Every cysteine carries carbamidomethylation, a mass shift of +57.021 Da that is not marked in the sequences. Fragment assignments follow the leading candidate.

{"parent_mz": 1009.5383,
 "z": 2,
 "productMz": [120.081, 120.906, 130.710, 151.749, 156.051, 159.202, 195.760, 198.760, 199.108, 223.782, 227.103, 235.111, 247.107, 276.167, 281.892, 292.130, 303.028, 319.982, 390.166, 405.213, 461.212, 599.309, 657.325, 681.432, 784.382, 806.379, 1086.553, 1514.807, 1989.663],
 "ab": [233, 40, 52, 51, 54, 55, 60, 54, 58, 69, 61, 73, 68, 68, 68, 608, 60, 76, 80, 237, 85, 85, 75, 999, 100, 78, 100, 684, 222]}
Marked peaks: y6 (681.432); y13 (1514.807); b3 (292.130); b4 (405.213); PE-CO internal (199.108); PE internal (227.103); PEY internal (390.166); imm. F (120.081)
Possible identities:
1. SGFIVPEYAIEMPPVQIK, 0.60
2. other, 0.40

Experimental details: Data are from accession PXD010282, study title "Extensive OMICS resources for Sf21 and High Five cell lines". Species in the dataset: Spodoptera frugiperda and Trichoplusia ni. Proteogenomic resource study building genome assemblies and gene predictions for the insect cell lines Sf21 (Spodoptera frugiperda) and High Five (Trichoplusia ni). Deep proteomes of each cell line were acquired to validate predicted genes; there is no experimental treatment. Sample conditions: strain: High Five; material: cells; extract: tryptic peptides, high pH reversed-phase prefractionated; method: MaxQuant Andromeda peak list, HCD FTMS. Protein cleavage by trypsin. Processing: isotope clusters collapsed and converted to charge 1; other peaks left as measured.